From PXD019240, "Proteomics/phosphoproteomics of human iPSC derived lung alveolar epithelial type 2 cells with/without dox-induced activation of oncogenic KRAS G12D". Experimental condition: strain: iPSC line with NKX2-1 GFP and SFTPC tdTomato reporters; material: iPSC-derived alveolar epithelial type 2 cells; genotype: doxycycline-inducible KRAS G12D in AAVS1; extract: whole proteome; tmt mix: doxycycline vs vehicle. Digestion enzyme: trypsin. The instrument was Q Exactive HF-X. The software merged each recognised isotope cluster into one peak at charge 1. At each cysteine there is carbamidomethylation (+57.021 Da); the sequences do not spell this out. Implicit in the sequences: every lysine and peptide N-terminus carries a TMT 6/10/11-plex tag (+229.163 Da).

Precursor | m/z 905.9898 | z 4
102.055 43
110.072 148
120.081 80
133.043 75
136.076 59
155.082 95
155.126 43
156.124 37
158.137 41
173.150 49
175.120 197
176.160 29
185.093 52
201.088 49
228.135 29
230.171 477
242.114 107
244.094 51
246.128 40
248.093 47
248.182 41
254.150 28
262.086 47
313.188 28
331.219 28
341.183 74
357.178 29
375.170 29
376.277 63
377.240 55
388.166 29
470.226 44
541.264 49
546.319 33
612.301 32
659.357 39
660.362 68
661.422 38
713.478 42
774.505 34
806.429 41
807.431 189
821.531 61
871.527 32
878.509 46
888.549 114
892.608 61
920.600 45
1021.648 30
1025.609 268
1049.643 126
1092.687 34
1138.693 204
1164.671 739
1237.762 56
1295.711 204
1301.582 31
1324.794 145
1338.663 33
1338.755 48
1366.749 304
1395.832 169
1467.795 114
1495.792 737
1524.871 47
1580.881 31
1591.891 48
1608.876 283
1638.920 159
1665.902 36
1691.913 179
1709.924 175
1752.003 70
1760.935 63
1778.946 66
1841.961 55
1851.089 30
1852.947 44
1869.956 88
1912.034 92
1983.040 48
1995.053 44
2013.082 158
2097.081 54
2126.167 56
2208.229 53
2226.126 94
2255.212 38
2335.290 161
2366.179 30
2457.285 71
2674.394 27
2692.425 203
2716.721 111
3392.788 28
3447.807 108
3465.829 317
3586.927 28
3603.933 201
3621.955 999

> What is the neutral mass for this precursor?
The value is 3619.930 Da, the product of (m/z − 1.00728) and 4.

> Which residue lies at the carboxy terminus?
Arginine (R).

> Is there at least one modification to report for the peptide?
Negative.

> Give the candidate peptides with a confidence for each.
1. FSKVEDMAELTCLNEASVLHNLKER (prob. 99%)

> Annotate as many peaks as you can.
1164.671 → b6
1495.792 → b9
230.171 → tag ion
1366.749 → b8
1608.876 → b10
1025.609 → y6
1138.693 → y7
1295.711 → b7
175.120 → y1
1691.913 → b11-H2O
1709.924 → b11
1395.832 → y10
1638.920 → y12
2013.082 → y15
110.072 → imm H
1324.794 → y9
1049.643 → b5
888.549 → y5
1467.795 → a9
2226.126 → b15
1912.034 → y14
1869.956 → b12
120.081 → imm F
133.043 → imm C(cam)
2457.285 → y19
1752.003 → y13
821.531 → b3
892.608 → a4
1237.762 → y8
2126.167 → y16
377.240 → b1
1841.961 → a12
2097.081 → b14
244.094 → internal NE
201.088 → internal AE
1983.040 → b13
1338.755 → a8
262.086 → internal TC
1524.871 → y11
920.600 → b4
102.055 → imm E
661.422 → y3
2255.212 → y17
774.505 → y4
871.527 → y5-NH3
1580.881 → a10
1021.648 → a5
2366.179 → b17-H2O
228.135 → internal LN
357.178 → internal LNE
388.166 → internal CLN
375.170 → internal LTC

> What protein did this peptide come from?
Myosin-9 (MYH9, P35579), residues 80 to 104.